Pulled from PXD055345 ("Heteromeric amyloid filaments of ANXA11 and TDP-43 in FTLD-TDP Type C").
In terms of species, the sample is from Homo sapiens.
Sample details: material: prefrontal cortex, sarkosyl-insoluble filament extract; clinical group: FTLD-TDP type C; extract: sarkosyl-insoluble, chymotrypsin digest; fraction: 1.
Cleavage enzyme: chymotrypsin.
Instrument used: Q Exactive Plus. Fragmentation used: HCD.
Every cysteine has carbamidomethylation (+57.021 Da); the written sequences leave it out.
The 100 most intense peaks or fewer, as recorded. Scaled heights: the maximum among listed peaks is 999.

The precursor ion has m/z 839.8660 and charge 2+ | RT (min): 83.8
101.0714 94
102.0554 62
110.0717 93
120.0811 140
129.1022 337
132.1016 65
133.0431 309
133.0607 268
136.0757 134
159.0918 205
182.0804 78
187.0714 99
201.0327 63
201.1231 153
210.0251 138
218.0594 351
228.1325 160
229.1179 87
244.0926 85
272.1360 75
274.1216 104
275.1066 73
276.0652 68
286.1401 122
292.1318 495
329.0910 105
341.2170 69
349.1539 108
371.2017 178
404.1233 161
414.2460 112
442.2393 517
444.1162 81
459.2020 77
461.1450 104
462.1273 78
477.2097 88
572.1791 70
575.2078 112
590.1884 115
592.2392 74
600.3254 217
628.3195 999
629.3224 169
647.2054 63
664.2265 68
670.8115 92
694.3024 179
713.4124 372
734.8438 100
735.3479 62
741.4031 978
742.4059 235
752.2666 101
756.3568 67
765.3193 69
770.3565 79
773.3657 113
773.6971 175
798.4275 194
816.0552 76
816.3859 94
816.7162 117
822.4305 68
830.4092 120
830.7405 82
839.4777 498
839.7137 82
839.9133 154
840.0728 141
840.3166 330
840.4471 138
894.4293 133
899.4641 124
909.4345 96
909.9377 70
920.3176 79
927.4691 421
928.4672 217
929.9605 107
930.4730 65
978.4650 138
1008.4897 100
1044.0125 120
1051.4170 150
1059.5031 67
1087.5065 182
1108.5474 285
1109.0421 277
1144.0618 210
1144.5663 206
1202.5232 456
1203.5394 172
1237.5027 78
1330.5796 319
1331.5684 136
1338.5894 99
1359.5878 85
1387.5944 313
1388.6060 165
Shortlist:
1) RDVAWLGECDQGCL [0.99]
Modifications: only the fixed ones
Error: -3.9 ppm
Explained intensity: 57%
Backbone bonds with an ion: 12 of 13
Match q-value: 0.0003
Protein's organism: Homo sapiens
Peaks accounted for:
y1	132.10
y2	292.13
y3	349.15
y4	477.21
y5	592.24
y6	752.27
y9	1051.42
y10	1237.50
b2	272.14
b3	371.20
b4	442.24
b5	628.32
b6	741.40
b7	798.43
b8	927.47
b9	1087.51
b10	1202.52
b11	1330.58
b12	1387.59
b12 2+	694.30
y2-H2O	274.12
y4-H2O	459.20
y5-NH3	575.21
y8-H2O	920.32
b13-H2O 2+	765.32
a4	414.25
a5	600.33
a6	713.41
a9	1059.50
internal GE	187.07
internal GC	218.06
internal DQ	244.09
internal CD	276.07
internal DVA	286.14
internal CDQ	404.12
internal CDQG	461.15
internal GECD	462.13
immonium Q	101.07
immonium E	102.06
immonium C(cam)	133.04
immonium W	159.09
b5 M+1	629.32
b6 M+1	742.41
b8 M+1	928.47
b12 M+1	1388.61